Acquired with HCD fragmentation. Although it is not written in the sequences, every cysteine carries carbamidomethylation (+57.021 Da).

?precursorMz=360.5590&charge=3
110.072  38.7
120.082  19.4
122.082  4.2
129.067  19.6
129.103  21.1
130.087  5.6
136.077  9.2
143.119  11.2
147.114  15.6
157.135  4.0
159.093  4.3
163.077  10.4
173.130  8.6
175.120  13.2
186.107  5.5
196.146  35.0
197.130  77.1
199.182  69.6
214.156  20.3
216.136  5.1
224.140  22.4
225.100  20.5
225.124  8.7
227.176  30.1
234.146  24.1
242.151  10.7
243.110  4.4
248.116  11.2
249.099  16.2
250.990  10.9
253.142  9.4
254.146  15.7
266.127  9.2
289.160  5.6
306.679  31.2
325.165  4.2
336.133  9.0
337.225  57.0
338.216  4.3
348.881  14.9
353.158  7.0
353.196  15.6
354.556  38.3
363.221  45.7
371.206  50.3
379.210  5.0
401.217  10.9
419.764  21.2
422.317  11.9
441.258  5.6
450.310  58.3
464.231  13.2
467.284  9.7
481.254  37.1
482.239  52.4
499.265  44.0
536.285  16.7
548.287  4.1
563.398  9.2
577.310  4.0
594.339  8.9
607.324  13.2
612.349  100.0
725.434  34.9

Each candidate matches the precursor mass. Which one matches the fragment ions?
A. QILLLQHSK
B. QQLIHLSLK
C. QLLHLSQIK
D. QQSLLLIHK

It's A: QILLLQHSK. Totals of matched b and y ions: 12 for A, 2 for B, 6 for C and 2 for D.

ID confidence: near certain
Peak annotations: 147.114 is y1, 234.146 is y2, 371.206 is y3, 186.107 is y3 2+, 499.265 is y4, 612.349 is y5, 306.679 is y5 2+, 725.434 is y6, 363.221 is y6 2+, 419.764 is y7 2+, 242.151 is b2, 467.284 is b8 2+, 129.103 is y1-H2O, 130.087 is y1-NH3, 216.136 is y2-H2O, 353.196 is y3-H2O, 481.254 is y4-H2O, 482.239 is y4-NH3, 594.339 is y5-H2O, 224.140 is b2-H2O, 225.124 is b2-NH3, 337.225 is b3-H2O, 450.310 is b4-H2O, 563.398 is b5-H2O, 214.156 is a2, 354.556 is prec-H2O 3+, 199.182 is int. IL-CO, 225.100 is int. HS, 227.176 is int. IL, 266.127 is int. QH, 353.158 is int. QHS, 379.210 is int. LQH, 110.072 is immonium H